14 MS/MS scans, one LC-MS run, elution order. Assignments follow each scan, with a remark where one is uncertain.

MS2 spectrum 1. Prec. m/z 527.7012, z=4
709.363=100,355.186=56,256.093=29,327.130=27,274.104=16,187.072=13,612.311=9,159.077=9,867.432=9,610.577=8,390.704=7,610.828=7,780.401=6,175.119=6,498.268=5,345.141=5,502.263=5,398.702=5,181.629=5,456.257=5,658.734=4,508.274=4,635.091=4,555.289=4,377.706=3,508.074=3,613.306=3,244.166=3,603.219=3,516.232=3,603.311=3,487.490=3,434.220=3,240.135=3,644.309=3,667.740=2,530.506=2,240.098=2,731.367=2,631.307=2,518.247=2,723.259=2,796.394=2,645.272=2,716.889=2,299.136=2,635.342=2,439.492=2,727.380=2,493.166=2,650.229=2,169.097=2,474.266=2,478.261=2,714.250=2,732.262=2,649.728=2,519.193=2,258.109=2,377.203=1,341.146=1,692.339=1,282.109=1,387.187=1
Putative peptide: KEEEEEEEEYDEGSNPK and a calcium ion in place of two protons (+37.947 Da), position not fixed by the fragments (prob. 40%) / anything else (prob. 60%)
Observed mass: 2106.776 Da
Explained peaks: 240.135 b2-H2O, 244.166 y2, 387.187 b3, 502.263 y5, 516.232 b4, 603.219 y10²⁺, 631.307 y6, 645.272 b5, 658.734 y11-H2O²⁺, 667.740 y11²⁺, 723.259 y12-H2O²⁺, 732.262 y12²⁺

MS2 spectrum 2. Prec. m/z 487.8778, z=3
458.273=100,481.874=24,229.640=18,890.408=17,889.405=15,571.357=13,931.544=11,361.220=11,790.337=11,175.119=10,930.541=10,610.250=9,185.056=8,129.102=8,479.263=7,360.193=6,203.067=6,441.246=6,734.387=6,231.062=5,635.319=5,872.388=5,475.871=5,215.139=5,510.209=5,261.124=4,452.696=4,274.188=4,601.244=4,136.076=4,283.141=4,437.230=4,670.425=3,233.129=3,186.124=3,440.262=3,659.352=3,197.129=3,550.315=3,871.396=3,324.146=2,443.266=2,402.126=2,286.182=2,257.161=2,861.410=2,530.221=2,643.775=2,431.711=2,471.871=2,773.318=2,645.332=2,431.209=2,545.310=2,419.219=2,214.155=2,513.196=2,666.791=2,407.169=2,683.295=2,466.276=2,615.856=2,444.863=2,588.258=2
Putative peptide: ELAEDGYSGVEVR and a calcium ion in place of two protons (+37.947 Da), position not fixed by the fragments (prob. 35%) / anything else (prob. 65%)
Observed mass: 1460.612 Da
Explained peaks: 136.076 imm. Y, 175.119 y1, 215.139 a2, 257.161 y2-NH3, 274.188 y2, 407.169 y11³⁺, 444.863 y12³⁺, 481.874 precursor-H2O³⁺, 510.209 y9²⁺, 601.244 y11-H2O²⁺, 610.250 y11²⁺, 666.791 y12²⁺

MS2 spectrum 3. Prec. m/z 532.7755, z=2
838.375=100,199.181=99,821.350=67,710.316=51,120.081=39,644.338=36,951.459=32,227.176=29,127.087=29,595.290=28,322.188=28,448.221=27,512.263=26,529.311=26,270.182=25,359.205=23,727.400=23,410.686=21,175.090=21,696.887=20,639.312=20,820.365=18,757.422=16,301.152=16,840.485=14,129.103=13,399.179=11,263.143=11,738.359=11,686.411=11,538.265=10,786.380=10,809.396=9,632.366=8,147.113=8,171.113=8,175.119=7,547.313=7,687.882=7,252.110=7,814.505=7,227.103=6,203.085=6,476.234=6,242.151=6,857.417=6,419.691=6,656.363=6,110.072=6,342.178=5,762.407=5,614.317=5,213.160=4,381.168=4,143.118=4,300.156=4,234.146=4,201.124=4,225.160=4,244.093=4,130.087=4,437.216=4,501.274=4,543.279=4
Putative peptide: LLQDFFN(-17.03)GK (prob. 55%) / ILQDFFN(-17.03)GK (prob. 20%) / anything else (prob. 25%)
Observed mass: 1063.536 Da
Explained peaks (first sequence): 120.081 imm. F, 129.103 y1-H2O, 130.087 y1-NH3, 147.113 y1, 199.181 a2, 227.176 b2, 242.151 LQ internal, 244.093 QD internal, 301.152 y3, 410.686 y7-H2O²⁺, 419.691 y7²⁺, 448.221 y4, 476.234 y8²⁺, 595.290 y5, 710.316 y6, 820.365 y7-H2O, 821.350 y7-NH3, 838.375 y7, 951.459 y8

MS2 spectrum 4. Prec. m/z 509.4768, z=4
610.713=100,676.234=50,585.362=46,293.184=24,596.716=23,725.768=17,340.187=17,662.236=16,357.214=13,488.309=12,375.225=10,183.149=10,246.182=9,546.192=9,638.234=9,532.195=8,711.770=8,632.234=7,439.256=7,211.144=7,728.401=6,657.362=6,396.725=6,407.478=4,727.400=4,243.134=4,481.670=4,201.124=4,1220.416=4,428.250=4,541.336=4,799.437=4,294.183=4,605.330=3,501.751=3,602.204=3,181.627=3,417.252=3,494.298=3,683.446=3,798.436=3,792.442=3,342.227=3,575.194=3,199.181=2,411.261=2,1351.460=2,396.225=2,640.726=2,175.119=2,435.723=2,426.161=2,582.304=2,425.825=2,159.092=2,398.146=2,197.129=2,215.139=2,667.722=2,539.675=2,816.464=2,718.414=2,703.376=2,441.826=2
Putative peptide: AANDAGYFNEEMVPIEVK, carrying a calcium ion in place of two protons (+37.947 Da) at an undetermined site (prob. 40%) / anything else (prob. 60%)
Observed mass: 2033.878 Da
Explained peaks: 246.182 y2, 293.184 y5²⁺, 340.187 PIE internal, 357.214 y3-H2O, 375.225 y3, 439.256 VPIE internal, 488.309 y4, 585.362 y5, 1220.416 b11, 1351.460 b12

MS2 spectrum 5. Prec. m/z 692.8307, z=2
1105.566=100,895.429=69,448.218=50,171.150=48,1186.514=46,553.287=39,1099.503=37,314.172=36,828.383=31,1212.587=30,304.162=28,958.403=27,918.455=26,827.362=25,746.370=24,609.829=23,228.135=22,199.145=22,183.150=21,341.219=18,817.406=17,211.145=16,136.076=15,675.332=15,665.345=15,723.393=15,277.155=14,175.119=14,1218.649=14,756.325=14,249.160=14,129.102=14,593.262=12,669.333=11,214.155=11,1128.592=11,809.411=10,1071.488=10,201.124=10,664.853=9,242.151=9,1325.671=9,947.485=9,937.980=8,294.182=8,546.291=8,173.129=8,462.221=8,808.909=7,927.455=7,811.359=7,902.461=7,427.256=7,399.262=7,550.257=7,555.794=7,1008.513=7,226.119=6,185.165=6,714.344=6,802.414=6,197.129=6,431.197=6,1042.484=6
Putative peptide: VVDLMAYMAS(+27.99)KE (prob. 85%) / anything else (prob. 15%)
Precursor mass error: +3.9 ppm
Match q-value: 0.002
Observed mass: 1383.647 Da
Stretches of unproven order: A9-E12
Explained peaks: 136.076 imm. Y, 171.150 a2, 199.145 b2, 314.172 b3, 399.262 a4, 427.256 b4, 431.197 DLMA internal, 462.221 y4, 593.262 y5, 756.325 y6, 827.362 y7, 958.403 y8, 1071.488 y9, 1186.514 y10

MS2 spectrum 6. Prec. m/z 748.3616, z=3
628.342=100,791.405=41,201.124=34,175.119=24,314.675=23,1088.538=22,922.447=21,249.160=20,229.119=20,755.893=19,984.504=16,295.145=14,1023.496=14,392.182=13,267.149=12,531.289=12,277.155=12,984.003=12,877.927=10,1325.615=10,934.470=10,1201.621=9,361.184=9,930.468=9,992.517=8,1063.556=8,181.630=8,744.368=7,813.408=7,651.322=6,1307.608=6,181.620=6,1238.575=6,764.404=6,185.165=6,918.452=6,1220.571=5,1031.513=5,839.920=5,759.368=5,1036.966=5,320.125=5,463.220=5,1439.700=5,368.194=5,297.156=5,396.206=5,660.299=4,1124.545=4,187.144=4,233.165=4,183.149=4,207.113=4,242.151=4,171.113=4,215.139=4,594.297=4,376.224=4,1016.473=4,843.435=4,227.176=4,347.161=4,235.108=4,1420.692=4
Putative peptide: no reliable match
Observed mass: 2242.063 Da

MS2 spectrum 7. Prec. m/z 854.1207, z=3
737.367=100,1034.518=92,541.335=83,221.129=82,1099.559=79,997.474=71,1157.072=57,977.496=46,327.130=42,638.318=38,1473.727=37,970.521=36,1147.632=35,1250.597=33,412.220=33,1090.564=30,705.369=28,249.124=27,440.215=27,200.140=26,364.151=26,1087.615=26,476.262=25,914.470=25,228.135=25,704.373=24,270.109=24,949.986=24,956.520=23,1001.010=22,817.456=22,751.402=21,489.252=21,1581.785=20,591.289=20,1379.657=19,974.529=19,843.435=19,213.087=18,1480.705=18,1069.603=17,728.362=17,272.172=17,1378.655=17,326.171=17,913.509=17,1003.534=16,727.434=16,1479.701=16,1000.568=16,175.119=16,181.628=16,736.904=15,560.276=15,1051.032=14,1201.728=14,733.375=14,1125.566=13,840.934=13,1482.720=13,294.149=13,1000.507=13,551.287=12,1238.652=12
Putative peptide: FAGGVQTVTLIPGDGIGPEISASVM(+15.99)K (prob. 90%)
Precursor mass error: +5.8 ppm
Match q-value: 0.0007
Observed mass: 2559.340 Da
Cleavage: one end was not made by the enzyme
Stretches of unproven order: F1-L10, P12-I16, P18-E19, A22-V24, M25-K26
Explained peaks: 228.135 GIG internal, 270.109 PGD internal, 294.149 y2, 327.130 PGDG internal, 440.215 PGDGI internal, 489.252 y9²⁺, 551.287 y5, 638.318 y6, 705.369 y15-CH4SO²⁺, 728.362 y15-H2O²⁺, 737.367 y15²⁺, 751.402 y7, 843.435 b9-H2O, 956.520 b10-H2O, 970.521 y10-CH4SO, 974.529 b10, 977.496 y9, 1034.518 y10, 1069.603 b11-H2O, 1087.615 b11, 1473.727 y15

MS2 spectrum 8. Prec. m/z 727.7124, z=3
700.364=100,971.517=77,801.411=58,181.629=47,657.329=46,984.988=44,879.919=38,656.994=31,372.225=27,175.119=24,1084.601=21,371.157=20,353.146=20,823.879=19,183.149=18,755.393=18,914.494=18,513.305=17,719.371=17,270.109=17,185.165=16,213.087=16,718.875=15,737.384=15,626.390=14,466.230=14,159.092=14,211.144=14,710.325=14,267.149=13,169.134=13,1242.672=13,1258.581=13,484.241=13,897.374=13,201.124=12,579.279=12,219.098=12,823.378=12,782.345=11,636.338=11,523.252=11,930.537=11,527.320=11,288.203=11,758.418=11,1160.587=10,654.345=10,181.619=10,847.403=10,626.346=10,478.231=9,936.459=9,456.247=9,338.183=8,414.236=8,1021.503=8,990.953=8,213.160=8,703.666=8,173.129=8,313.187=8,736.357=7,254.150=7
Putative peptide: LVPLLNTGDIIIDGGNSEYR plus a sodium ion in place of a proton (+21.982 Da), site not determined (prob. 40%) / anything else (prob. 60%)
Observed mass: 2180.115 Da
Explained peaks: 175.119 y1, 185.165 a2, 213.160 b2, 338.183 y2, 656.994 y18³⁺, 657.329 y18³⁺ isotope, 782.345 y7, 823.378 y15²⁺, 823.879 y15²⁺ isotope, 879.919 y16²⁺, 936.459 y17²⁺, 984.988 y18²⁺

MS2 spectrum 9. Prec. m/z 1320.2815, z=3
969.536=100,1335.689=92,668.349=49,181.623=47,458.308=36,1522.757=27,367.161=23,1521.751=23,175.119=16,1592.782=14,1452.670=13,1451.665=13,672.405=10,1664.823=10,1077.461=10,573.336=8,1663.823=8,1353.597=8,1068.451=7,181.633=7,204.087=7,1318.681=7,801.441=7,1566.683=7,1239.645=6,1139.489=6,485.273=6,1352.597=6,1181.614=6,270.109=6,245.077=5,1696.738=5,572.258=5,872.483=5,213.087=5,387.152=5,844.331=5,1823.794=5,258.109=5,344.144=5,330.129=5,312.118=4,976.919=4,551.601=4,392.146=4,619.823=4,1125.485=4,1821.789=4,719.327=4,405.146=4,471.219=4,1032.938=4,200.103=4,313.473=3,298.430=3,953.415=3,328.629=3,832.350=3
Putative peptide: VDIDEFDENKFVDEQEEAAAAAGEPGPDPAEVDGLLR picked at isotope +1 (prob. 98%)
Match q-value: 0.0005
Observed mass: 3957.823 Da (M+1 peak)
Stretches of unproven order: V1-E5, D7-F11, E14-Q15, E17-A20, G23-E24, P27-D28, G34-L36
Explained peaks: 175.119 y1, 200.103 AAG internal, 213.087 PD internal, 245.077 DE internal, 258.109 EQ internal, 270.109 GPD internal, 312.118 EEA-H2O internal, 330.129 EEA internal, 344.144 DID internal, 367.161 PGPD internal, 387.152 EQE internal, 392.146 DEF internal, 458.308 y4, 485.273 y9²⁺, 572.258 b5, 573.336 y5, 619.823 y12²⁺, 668.349 y13²⁺, 672.405 y6, 719.327 b6, 801.441 y7, 872.483 y8, 969.536 y9, 976.919 b16²⁺, 1032.938 b17-NH3²⁺, 1068.451 b18-NH3²⁺, 1139.489 b20-NH3²⁺, 1181.614 y11, 1335.689 y13, 1352.597 b11, 1353.597 b11 isotope, 1451.665 b12, 1452.670 b12 isotope, 1521.751 y15, 1522.757 y15 isotope, 1566.683 b13, 1592.782 y16, 1663.823 y17, 1664.823 y17 isotope, 1823.794 b15

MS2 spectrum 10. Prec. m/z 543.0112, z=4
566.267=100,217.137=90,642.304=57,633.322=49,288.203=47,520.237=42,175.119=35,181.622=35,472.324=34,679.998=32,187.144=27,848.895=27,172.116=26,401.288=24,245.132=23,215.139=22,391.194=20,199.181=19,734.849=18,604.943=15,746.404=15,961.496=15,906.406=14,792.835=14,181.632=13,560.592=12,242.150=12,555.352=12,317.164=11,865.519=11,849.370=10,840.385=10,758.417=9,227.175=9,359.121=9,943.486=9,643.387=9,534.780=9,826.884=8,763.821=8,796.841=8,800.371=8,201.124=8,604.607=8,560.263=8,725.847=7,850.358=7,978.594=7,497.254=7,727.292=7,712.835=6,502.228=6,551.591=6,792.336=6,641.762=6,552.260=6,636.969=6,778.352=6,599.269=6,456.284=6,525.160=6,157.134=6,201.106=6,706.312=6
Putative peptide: MLLDPMGGIVMTNDGNAILR + a calcium ion in place of two protons (+37.947 Da) (site open) (prob. 90%)
Organism: Cricetulus griseus
Observed mass: 2168.016 Da
Explained peaks: 175.119 y1, 217.137 a2, 245.132 b2, 288.203 y2, 401.288 y3, 472.324 y4, 643.387 y6, 725.847 y14-H2O²⁺, 734.849 y14²⁺, 778.352 y7-H2O, 800.371 y15²⁺, 840.385 y16-NH3²⁺, 848.895 y16²⁺, 906.406 y17²⁺

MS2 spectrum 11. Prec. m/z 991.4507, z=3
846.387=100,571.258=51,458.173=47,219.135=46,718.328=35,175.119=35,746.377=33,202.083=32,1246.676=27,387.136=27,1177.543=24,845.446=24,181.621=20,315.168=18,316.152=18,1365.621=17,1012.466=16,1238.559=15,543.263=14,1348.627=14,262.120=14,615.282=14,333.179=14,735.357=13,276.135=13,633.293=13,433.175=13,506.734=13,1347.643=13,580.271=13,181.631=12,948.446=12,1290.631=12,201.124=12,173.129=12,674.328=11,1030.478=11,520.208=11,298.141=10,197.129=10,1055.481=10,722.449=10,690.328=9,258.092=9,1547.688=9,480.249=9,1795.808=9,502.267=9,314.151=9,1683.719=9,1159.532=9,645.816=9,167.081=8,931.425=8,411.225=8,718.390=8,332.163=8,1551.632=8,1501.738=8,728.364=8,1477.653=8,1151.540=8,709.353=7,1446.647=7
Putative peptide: C(+57.02)PEALFQPSFLGMESC(+57.02)GIHETTFNSI (prob. 99%)
Precursor mass error: +3.8 ppm
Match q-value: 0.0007
Observed mass: 2971.330 Da
Cleavage: one end was not made by the enzyme
Stretches of unproven order: C1-P2, P8-S9, M13-E14, S15-I18, H19-T22, S25-I26
Explained peaks: 201.124 y2-H2O, 202.083 NS internal, 219.135 y2, 258.092 b2, 262.120 FN internal, 276.135 FQ internal, 298.141 PEA internal, 314.151 PSF-H2O internal, 315.168 y3-H2O, 316.152 y3-NH3, 332.163 PSF internal, 333.179 y3, 387.136 b3, 411.225 PEAL internal, 458.173 b4, 480.249 y4, 502.267 PSFLG internal, 543.263 a5, 571.258 b5, 690.328 a6, 718.328 b6, 846.387 b7, 931.425 y8-NH3, 948.446 y8, 1012.466 b9-H2O, 1030.478 b9, 1055.481 y19-NH3²⁺, 1159.532 b10-H2O, 1177.543 b10, 1290.631 b11, 1347.643 b12, 1365.621 y12, 1795.808 y16

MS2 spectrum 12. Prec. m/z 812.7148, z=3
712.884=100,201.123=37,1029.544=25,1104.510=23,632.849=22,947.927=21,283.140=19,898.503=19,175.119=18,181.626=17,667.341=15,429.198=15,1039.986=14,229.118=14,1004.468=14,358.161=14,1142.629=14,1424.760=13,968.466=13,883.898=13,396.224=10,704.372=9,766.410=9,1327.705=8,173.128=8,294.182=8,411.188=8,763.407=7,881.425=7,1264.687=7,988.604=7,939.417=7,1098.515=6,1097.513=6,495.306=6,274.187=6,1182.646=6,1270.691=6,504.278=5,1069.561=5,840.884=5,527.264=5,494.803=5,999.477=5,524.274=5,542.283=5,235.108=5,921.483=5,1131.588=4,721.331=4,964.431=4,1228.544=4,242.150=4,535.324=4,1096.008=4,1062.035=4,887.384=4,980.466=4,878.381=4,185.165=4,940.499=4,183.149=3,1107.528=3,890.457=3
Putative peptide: unassigned
Observed mass: 2435.123 Da

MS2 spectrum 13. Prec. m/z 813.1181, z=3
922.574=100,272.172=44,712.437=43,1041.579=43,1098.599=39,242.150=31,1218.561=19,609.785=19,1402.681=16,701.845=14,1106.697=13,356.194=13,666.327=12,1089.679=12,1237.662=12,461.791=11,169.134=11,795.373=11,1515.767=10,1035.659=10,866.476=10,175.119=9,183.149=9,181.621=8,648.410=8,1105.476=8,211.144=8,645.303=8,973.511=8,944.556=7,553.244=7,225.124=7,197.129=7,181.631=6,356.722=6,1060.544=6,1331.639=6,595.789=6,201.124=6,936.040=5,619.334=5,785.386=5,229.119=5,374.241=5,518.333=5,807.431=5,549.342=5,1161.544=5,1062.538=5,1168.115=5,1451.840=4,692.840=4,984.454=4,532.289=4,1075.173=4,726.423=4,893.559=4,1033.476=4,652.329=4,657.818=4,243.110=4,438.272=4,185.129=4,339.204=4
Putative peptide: LQNPDLDSEALLALPLPQLVQK plus a sodium ion in place of a proton (+21.982 Da), site not determined (prob. 40%) / anything else (prob. 60%)
Observed mass: 2436.332 Da
Explained peaks: 183.149 LP-CO internal, 185.129 AL internal, 201.124 DL-CO internal, 211.144 LP internal, 225.124 b2-NH3, 229.119 DL internal, 242.150 b2, 243.110 QN internal, 339.204 LPQ internal, 356.194 b3, 356.722 y6²⁺, 374.241 y3, 438.272 PQLV internal, 461.791 y8²⁺, 518.333 y9²⁺, 549.342 PLPQL internal, 648.410 PLPQLV internal, 712.437 y6, 922.574 y8, 1035.659 y9, 1041.579 y19²⁺, 1098.599 y20²⁺, 1105.476 b10, 1106.697 y10, 1218.561 b11, 1331.639 b12, 1402.681 b13, 1515.767 b14

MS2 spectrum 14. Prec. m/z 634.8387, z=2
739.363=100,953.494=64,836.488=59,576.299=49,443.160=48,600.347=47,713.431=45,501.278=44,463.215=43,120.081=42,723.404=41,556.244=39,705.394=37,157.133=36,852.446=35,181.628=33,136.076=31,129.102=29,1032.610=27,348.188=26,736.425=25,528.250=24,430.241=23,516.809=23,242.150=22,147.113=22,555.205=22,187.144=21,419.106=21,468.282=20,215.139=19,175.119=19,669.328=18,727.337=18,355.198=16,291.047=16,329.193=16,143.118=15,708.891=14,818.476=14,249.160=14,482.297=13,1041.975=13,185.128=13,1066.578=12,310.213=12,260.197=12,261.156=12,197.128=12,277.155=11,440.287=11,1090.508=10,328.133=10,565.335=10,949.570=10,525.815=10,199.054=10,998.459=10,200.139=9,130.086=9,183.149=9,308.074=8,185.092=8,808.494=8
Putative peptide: C(+39.99)LADILVATPGR (prob. 70%) / anything else (prob. 30%)
Observed mass: 1267.663 Da
Explained peaks: 175.119 y1, 328.133 b3, 329.193 y3, 430.241 y4, 443.160 b4, 501.278 y5, 528.250 a5, 556.244 b5, 600.347 y6, 669.328 b6, 713.431 y7

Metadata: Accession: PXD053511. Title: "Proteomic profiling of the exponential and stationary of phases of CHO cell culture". The specimen is from Cricetulus griseus. The sample: strain: CHO-K1GS (non-antibody producing); material: cell pellet; medium: CD FortiCHO with 4 mM L-glutamine; treatment: cycloheximide before harvest; dose: 100 µg/ml for 5 min; time: 96 h (exponential phase). Digested with trypsin. Which instrument and fragmentation? Orbitrap Eclipse and HCD.